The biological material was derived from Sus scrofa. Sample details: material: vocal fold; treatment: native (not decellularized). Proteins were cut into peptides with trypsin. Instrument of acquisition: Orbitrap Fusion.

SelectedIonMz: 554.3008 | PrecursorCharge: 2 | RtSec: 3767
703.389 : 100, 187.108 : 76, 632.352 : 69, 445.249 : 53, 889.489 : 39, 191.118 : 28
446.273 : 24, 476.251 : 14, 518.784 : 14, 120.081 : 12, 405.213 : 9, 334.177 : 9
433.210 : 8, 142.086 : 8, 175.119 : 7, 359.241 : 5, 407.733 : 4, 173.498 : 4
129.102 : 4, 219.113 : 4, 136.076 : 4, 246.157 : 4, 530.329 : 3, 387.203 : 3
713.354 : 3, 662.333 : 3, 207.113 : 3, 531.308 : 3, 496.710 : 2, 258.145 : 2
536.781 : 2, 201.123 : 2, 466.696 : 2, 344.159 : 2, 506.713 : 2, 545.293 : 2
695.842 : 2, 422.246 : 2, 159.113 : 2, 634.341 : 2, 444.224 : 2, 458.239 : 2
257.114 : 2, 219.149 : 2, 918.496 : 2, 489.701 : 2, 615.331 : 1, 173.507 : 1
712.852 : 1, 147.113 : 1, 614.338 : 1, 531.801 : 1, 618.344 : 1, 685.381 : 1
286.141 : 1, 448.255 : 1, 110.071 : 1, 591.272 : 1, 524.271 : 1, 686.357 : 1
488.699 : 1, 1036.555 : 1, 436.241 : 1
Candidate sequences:
* AFK[+58.0055]AWSLAR - 0.75
* anything else - 0.25
Ions assigned: 120.081 -> imm. F, 175.119 -> y1, 191.118 -> a2, 201.123 -> internal SL, 219.113 -> b2, 246.157 -> y2, 258.145 -> internal K[+58.0055]A, 334.177 -> internal FK[+58.0055], 359.241 -> y3, 387.203 -> b3-H2O, 405.213 -> b3, 436.241 -> y7-H2O++, 444.224 -> internal K[+58.0055]AW, 445.249 -> y7++, 446.273 -> y4, 448.255 -> a4, 458.239 -> b4-H2O, 476.251 -> b4, 518.784 -> y8++, 545.293 -> prec-H2O++, 614.338 -> y5-H2O, 615.331 -> y5-NH3, 632.352 -> y5, 662.333 -> b5, 685.381 -> y6-H2O, 686.357 -> y6-NH3, 703.389 -> y6, 889.489 -> y7, 1036.555 -> y8